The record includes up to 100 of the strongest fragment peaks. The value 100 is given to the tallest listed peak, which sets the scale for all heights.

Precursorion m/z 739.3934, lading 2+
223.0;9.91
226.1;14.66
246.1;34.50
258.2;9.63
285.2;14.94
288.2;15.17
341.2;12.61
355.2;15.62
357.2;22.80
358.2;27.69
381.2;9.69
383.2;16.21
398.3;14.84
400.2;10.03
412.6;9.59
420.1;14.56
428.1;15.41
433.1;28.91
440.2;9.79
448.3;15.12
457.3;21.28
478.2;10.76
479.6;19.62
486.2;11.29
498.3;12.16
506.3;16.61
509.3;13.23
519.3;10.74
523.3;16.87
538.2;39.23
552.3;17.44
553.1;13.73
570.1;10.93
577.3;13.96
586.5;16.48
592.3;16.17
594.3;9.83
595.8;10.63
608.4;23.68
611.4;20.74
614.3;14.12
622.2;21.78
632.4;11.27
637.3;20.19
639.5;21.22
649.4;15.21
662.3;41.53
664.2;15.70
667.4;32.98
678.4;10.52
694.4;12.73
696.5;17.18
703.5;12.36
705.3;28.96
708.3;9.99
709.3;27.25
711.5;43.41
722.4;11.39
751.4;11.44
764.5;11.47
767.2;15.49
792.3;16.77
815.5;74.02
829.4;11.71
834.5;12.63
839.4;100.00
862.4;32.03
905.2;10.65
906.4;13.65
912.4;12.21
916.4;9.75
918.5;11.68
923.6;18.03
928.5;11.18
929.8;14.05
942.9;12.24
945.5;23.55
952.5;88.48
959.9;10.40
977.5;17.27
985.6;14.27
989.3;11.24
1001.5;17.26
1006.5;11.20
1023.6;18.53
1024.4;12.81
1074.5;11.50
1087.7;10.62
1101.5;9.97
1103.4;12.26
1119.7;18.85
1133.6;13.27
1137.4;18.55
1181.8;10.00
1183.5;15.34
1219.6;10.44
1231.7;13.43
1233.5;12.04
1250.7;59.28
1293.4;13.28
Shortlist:
1) VQLNALTAEYEAR [almost certain]
Mods: none | Molecular formula: C64H104N18O22 | Error: +10.1 ppm | Stretches of unproven order: V1-Q2, T7-A8, Y10-E11, A12-R13
Interpreted peaks:
ion	m/z
y2+	246.1
b3+	341.2
a5+	498.3
b5-NH3+	509.3
y4+	538.2
b6+	639.5
y5+	667.4
b7-H2O+	722.4
y7+	839.4
y8+	952.5
y9+	1023.6
y10+	1137.4
y11+	1250.7

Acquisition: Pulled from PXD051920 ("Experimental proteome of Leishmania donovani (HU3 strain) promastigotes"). The origin of the sample is Leishmania donovani. Mid-log promastigotes lysed in SDS/urea buffer; S-Trap trypsin digestion or short-run SDS-PAGE in-gel digestion with trypsin or chymotrypsin; C18 desalting; nanoLC (180 min gradient, C18) on LTQ-Orbitrap Velos Pro, top-20 DDA with dynamic exclusion. The sample: strain: HU3; material: promastigote cells; time: mid-logarithmic growth phase; medium: RPMI with 10% fetal bovine serum and hemin. Peptides were produced with trypsin as the protease. MS used: LTQ Orbitrap Velos. Fragments were measured at unit resolution, so match them within 0.5 m/z.